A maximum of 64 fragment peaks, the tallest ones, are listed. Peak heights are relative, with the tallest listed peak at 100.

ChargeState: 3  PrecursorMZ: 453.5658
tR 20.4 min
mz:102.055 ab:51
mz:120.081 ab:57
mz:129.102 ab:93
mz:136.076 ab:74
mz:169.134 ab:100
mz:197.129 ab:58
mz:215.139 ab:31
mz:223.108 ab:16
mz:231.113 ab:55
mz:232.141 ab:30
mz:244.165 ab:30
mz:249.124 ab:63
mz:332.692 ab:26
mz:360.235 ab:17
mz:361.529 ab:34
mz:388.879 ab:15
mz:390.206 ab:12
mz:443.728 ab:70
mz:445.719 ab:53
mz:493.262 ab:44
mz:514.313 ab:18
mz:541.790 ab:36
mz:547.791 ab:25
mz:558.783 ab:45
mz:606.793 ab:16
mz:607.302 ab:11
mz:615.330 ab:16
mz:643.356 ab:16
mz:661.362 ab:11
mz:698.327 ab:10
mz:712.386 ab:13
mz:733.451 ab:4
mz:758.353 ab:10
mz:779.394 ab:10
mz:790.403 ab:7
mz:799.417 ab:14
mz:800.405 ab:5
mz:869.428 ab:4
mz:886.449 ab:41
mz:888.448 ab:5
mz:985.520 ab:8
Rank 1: EFPVSSGSQHRK - very strong
Mods: none; Elemental formula: C58H91N19O19; Monoisotopic mass: 1357.6739 Da; Precursor mass error: +1.3 ppm; Cleavages seen: 7 of 11; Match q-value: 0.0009; Precursor neutral mass: 1357.676 Da; Order taken from the database: G7-R11
Peak annotations:
a1 102.06
F immonium 120.08
y1-18 129.10
a2 249.12
y10^3 361.53
y8^2 443.73
y9^2 493.26
y10^2 541.79
b11^2 606.79
y11^2 615.33
y6 712.39
y7 799.42
y8-17 869.43
y8 886.45
y9 985.52

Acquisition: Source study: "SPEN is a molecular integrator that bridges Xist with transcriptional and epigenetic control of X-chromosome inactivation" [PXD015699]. The sample analysed here came from Mus musculus. Sample details: material: nuclear extract; extract: GFP-trap immunoprecipitate. Proteins were cut into peptides with trypsin. The mass spectrometer used was Q Exactive HF-X, with HCD as the fragmentation method.